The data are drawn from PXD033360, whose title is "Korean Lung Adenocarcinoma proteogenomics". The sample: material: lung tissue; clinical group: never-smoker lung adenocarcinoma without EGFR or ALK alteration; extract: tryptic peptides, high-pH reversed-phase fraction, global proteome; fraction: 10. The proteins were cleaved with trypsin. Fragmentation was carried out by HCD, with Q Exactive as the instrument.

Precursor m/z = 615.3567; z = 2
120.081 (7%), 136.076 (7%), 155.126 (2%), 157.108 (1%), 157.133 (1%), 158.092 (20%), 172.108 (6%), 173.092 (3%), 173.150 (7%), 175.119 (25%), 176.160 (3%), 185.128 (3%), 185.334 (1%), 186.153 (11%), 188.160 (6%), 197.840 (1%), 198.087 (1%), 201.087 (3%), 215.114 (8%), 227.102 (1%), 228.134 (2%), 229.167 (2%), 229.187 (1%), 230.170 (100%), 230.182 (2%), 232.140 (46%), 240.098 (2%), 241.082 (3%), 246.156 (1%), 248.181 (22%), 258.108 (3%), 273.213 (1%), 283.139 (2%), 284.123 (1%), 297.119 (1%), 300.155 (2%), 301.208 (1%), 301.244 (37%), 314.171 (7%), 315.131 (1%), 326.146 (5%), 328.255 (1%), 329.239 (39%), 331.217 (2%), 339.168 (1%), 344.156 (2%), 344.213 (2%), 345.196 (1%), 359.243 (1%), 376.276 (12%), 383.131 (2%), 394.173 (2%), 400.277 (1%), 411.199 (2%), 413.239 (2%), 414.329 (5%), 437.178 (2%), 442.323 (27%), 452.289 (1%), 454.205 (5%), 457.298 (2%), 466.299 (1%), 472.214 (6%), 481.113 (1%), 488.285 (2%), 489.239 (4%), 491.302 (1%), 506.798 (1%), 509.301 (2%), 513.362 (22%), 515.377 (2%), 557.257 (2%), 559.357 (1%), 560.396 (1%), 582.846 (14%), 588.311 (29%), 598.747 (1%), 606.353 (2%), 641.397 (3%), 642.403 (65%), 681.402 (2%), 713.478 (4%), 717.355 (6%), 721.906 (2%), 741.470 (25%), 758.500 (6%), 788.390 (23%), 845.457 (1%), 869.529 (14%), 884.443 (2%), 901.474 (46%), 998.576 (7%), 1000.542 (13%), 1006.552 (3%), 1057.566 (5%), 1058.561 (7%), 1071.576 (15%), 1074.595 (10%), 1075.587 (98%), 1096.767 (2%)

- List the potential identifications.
  [+229.1629]-VLAEVQEGR (almost certain)

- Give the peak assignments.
  y(1)-H2O at 157.11, internal LA-CO at 157.13, y(1)-NH3 at 158.09, internal AE-CO at 173.09, y(1) at 175.12, internal LA at 185.13, internal AE at 201.09, y(2)-NH3 at 215.11, internal VQ at 228.13, tag ion at 230.17, y(2) at 232.14, internal QE-H2O at 240.10, internal QE at 258.11, internal QEG-H2O at 297.12, internal AEV at 300.16, a(1) at 301.24, internal LAE at 314.17, internal QEG at 315.13, b(1) at 329.24, y(3)-NH3 at 344.16, internal LAEV at 413.24, a(2) at 414.33, b(2) at 442.32, y(4)-NH3 at 472.21, y(4) at 489.24, b(3) at 513.36, y(5) at 588.31, precursor-H2O^2 at 606.35, b(4) at 642.40, a(5) at 713.48, y(6) at 717.36, b(5) at 741.47, y(7) at 788.39, b(6) at 869.53, y(8)-NH3 at 884.44, y(8) at 901.47, b(7) at 998.58

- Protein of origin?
  Retinoic acid receptor responder protein 1 (RARRES1, P49788), residues 82 to 90.

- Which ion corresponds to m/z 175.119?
  m/z 175.119 is labelled y(1), which refers to the last residue (R), charge 1+.